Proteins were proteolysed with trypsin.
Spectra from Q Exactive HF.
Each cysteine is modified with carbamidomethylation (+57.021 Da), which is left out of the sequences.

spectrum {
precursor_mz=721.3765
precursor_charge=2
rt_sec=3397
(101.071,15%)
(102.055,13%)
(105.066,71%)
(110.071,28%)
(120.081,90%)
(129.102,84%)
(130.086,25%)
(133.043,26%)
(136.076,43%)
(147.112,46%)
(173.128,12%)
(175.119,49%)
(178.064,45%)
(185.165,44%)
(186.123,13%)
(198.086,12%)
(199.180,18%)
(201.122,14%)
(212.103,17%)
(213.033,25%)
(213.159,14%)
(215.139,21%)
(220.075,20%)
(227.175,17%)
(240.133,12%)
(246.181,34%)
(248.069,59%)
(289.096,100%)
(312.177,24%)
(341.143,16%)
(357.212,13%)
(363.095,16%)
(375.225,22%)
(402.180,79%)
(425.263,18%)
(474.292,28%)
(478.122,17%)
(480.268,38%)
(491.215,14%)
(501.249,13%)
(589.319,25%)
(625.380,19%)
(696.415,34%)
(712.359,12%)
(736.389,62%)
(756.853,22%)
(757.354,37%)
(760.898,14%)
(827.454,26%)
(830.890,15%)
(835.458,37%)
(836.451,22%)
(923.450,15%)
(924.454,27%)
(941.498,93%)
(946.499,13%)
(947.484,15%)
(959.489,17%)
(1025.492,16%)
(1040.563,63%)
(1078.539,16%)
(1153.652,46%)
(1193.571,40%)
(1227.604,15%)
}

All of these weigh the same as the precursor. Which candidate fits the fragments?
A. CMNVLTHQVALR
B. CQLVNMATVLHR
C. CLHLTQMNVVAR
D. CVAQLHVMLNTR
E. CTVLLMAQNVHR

CQLVNMATVLHR, option B. Matched ions (b and y): 1 for A, 12 for B, 1 for C, 1 for D and 2 for E.

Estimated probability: 99%
Ions assigned:
  289.096 b2
  941.498 y8
  402.180 b3
  1040.563 y9
  175.119 y1
  1153.652 y10
  696.415 y6
  110.071 H immonium
  827.454 y7
  133.043 a1
  312.177 y2
  625.380 y5
  425.263 y3
  101.071 Q immonium
  501.249 b4